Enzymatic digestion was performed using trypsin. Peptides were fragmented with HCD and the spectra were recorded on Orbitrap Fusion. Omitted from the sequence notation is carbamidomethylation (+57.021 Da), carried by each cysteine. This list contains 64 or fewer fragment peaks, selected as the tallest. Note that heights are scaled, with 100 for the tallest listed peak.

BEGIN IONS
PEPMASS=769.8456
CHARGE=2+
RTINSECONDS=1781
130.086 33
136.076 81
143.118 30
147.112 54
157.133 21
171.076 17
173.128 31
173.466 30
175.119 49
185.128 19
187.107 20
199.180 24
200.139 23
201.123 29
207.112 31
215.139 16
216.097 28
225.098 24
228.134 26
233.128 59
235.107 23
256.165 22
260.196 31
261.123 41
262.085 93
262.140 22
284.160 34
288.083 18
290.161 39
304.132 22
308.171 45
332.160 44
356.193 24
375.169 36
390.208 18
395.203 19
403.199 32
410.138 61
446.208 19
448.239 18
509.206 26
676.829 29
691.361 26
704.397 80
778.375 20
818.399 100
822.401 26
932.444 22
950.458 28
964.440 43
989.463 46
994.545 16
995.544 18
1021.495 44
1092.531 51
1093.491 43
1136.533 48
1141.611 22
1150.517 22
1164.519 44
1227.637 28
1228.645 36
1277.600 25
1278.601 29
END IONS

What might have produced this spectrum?
TCLAEGEGCLSVDK
Match confidence: near certain
Other contenders: none close

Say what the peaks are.
147.112 [y1]; 262.140 [y2]; 448.239 [y4]; 778.375 [y7]; 964.440 [y9]; 1093.491 [y10]; 1164.519 [y11]; 1277.600 [y12]; 262.085 [b2]; 375.169 [b3]; 446.208 [b4]; 130.086 [y1-NH3]; 1278.601 [y12 isotope]

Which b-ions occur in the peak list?
b2, b3 and b4.

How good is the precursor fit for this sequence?
With a calculated m/z of 769.8449, the error comes to +0.9 ppm.

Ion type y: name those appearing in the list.
y1, y2, y4, y7, y9, y10, y11 and y12.